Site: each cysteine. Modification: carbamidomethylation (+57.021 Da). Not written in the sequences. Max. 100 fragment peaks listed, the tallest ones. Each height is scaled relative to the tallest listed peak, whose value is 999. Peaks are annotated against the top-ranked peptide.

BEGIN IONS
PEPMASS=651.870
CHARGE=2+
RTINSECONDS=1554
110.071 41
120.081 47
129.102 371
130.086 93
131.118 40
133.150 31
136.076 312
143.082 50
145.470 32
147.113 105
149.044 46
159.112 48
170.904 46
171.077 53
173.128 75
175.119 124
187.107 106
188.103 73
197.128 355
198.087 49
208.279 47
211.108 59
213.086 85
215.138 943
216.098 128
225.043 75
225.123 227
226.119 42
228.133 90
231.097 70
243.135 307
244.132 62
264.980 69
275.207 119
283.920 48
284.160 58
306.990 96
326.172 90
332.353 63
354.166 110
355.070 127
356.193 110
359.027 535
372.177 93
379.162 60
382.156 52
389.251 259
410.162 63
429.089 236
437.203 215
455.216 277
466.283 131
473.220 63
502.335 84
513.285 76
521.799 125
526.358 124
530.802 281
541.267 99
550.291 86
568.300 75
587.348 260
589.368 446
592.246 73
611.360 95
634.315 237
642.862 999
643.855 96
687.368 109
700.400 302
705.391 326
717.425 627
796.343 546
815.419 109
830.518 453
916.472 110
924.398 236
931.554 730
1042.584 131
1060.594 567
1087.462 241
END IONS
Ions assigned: y1-H2O (129.10) | y1-NH3 (130.09) | y1 (147.11) | int(QS-CO) (188.10) | int(QS-H2O) (198.09) | int(ET-H2O) (213.09) | a2 (215.14) | int(QS) (216.10) | b2-H2O (225.12) | int(IN) (228.13) | int(ET) (231.10) | b2 (243.14) | y2 (275.21) | b3-H2O (354.17) | b3 (372.18) | y3 (389.25) | b4-H2O (455.22) | y8^2+ (466.28) | b4 (473.22) | y4 (502.34) | y9-H2O^2+ (521.80) | y9^2+ (530.80) | b5-H2O (568.30) | y10^2+ (587.35) | y5 (589.37) | prec-H2O^2+ (642.86) | y6-NH3 (700.40) | y6 (717.43) | y7 (830.52) | y8 (931.55) | y9-H2O (1042.58) | y9 (1060.59)
Candidates: {"ELETLQSINKK": "highly likely"}
Modified residues: none; Chemical formula: C56H99N15O20; Bond coverage: 10 of 10; Protein: Calcium-binding and coiled-coil domain-containing protein 2 (CALCOCO2, Q13137); Organism: Homo sapiens; Observed mass: 1301.725 Da

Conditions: The biological source of the sample is Homo sapiens. MS/MS fragmentation: HCD.